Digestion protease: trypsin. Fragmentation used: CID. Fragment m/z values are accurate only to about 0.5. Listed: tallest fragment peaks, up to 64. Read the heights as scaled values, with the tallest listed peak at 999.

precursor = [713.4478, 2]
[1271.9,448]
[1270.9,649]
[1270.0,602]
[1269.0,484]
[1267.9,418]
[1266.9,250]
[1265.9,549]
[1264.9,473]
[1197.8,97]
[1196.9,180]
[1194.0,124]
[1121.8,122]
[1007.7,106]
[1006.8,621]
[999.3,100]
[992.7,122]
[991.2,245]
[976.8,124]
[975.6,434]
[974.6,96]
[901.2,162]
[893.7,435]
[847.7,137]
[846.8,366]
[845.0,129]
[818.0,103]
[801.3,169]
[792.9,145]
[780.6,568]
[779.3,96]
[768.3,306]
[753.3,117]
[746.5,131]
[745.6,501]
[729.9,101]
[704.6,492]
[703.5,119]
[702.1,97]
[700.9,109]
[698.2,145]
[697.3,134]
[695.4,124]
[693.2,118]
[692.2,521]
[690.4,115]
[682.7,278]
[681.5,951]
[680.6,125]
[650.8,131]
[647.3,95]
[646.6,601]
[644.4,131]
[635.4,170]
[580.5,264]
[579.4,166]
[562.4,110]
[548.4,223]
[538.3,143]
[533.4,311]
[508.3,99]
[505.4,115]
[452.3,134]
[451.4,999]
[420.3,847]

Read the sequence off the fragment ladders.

Neutral mass 1424.881 Da (precursor m/z 713.4478, 2+).

In the y series, reading runs from the C-terminus and begins at water plus a proton (19.018):
y1 451.4: +432.4 = K(+304.21)
y2 580.5: +129.1 = E
y3 681.5: +101.0 = T
y4 780.6: +99.1 = V
y5 893.7: +113.1 = L/I
y6 1006.8: +113.1 = L/I
From the last y ion to the whole peptide (MH+): 419.1 = D with the terminal +304.21

b series read N-terminus first; origin at a proton (1.007):
b1 420.3: +419.3 = D with the terminal +304.21
b2 533.4: +113.1 = L/I
b3 646.6: +113.2 = L/I
b4 745.6: +99.0 = V
b5 846.8: +101.2 = T
b6 975.6: +128.8 = E
Difference between MH+ less water and the last b ion: 432.3 = K(+304.21)

[+304.2071]-DILVTEK[+304.2071] matches; calculated mass 1424.874 Da. The mass differences alone cannot distinguish L from I.

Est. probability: 99%
Ions assigned:
- b1, 420.3
- y1, 451.4
- y1 13C, 452.3
- a2, 505.4
- b2, 533.4
- y2-H2O, 562.4
- y2, 580.5
- b3, 646.6
- y3, 681.5
- y3 13C, 682.7
- parent-H2O^2, 704.6
- b4, 745.6
- b4 13C, 746.5
- y4, 780.6
- b5, 846.8
- b5 13C, 847.7
- y5, 893.7
- b6, 975.6
- b6 13C, 976.8
- y6, 1006.8
- y6 13C, 1007.7